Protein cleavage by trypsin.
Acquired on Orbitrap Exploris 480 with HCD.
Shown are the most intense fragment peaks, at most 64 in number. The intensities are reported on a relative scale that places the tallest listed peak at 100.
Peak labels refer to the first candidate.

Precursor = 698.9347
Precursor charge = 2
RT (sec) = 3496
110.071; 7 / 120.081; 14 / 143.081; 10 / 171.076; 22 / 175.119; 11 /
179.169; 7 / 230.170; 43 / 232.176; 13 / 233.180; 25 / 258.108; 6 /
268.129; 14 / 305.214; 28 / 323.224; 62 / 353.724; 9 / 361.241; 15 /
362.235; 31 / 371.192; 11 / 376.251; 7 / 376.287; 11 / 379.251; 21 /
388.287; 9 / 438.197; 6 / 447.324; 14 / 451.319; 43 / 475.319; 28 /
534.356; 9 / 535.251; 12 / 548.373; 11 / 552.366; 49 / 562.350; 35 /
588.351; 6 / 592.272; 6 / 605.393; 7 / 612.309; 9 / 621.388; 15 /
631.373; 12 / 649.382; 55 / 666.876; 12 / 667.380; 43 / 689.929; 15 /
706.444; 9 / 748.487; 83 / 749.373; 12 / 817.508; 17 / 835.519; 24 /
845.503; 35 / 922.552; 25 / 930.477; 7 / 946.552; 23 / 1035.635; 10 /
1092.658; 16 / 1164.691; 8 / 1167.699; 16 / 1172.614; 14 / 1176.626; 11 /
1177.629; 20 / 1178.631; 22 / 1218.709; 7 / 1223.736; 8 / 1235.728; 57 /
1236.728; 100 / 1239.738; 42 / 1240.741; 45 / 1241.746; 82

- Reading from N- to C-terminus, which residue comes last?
  Lysine [K].

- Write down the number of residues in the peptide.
  Number of residues: 8.

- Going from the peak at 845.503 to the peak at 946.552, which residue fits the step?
  The peaks are 101.049 apart, matching threonine (T) with residue mass 101.048.

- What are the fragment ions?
  451.32 y1; 552.37 y2; 748.49 y4; 835.52 y5; 922.55 y6; 1035.64 y7; 362.24 b1; 475.32 b2; 562.35 b3; 649.38 b4; 845.50 b6; 946.55 b7; 817.51 y5-H2O; 631.37 b4-H2O; 447.32 a2; 534.36 a3; 621.39 a4; 689.93 parent-H2O^2+; 371.19 internal SSPV; 305.21 whole tag

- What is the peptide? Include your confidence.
  [TMTpro]-GLSSPVTK[TMTpro] (confident, 99%)

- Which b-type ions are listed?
  b1, b2, b3, b4, b6 and b7.

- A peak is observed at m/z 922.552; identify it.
  The identity of the m/z 922.552 peak is y6: the last 6 residues (SSPVTK), charge 1+.

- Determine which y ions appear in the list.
  y1, y2, y4, y5, y6 and y7.